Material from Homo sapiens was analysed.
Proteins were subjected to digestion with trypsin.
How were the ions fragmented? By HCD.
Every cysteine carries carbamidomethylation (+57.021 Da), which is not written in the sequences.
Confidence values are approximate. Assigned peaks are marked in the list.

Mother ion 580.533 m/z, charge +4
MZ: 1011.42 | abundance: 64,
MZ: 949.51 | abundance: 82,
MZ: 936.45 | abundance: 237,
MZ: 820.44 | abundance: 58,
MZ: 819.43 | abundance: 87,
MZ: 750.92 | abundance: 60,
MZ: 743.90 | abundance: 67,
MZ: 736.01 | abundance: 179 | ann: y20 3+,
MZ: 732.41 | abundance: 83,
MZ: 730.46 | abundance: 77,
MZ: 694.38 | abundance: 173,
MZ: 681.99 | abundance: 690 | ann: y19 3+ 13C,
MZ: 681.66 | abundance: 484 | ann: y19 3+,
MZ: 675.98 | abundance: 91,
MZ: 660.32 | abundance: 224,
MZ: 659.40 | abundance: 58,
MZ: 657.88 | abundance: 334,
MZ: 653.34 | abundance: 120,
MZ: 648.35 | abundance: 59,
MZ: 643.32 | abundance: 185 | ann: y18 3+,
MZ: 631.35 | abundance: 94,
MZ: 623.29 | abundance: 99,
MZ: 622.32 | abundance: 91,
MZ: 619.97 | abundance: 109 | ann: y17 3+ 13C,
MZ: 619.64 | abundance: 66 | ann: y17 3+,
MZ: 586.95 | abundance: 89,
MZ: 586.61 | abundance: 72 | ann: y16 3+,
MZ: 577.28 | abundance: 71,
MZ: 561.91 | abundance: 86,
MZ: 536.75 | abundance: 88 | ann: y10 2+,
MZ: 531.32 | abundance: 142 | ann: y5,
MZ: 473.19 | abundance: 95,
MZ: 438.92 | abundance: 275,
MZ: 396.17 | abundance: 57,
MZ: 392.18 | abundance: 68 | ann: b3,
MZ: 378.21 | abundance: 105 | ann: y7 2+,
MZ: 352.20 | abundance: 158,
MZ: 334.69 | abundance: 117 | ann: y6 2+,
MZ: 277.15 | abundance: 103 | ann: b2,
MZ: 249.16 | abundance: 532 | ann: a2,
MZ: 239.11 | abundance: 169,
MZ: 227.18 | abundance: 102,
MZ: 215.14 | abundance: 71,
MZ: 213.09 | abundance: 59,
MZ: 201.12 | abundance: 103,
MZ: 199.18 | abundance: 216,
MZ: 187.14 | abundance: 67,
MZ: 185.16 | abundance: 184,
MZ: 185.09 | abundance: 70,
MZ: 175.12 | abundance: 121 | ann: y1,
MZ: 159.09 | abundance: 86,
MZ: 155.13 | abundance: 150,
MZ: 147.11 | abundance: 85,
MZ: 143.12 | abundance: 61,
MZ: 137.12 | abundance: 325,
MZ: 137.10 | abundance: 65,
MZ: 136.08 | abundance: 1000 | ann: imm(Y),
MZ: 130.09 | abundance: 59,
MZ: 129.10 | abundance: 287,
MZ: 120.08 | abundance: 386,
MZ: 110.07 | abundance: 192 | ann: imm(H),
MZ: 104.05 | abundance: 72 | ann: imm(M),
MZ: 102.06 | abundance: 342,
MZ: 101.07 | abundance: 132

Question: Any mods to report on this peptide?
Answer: Yes. Modification(s): oxidation on M10.

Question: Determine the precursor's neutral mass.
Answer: 2318.103 Da, from (m/z − 1.00728) × 4.

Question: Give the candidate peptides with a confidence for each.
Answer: LYDAVLRGPM[Oxidation]DSDDSHGSVLR (confidence 99%)

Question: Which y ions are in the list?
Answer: y1, y5, y6, y7, y10, y16, y17, y18, y19 and y20.

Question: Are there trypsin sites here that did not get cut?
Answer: 1, C-terminal to R7.